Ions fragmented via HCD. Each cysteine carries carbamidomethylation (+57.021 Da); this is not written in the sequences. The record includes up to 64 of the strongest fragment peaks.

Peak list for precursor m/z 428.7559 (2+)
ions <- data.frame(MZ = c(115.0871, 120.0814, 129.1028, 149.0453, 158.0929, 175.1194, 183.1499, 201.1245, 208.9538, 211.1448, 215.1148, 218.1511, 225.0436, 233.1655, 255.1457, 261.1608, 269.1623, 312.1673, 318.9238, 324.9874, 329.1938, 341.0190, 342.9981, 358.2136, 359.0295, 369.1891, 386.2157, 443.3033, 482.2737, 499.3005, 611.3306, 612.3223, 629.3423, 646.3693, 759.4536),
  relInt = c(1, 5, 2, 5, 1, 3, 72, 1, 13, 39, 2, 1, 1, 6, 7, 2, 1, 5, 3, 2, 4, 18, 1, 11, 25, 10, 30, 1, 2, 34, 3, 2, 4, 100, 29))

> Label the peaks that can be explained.
175.1194 (y1 +R); 329.1938 (y3 +GP); 386.2157 (y4 +G); 499.3005 (y5 +I); 646.3693 (y6 +F); 759.4536 (y7 +L); 211.1448 (b2 +PL); 358.2136 (b3 +F); 158.0929 (y1-NH3); 255.1457 (y2-NH3); 312.1673 (y3-NH3); 369.1891 (y4-NH3); 482.2737 (y5-NH3); 629.3423 (y6-NH3); 183.1499 (a2); 233.1655 (int. LF-CO); 261.1608 (int. LF); 120.0814 (imm(F))

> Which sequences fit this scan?
PLFIGGPR
Match probability: 0.99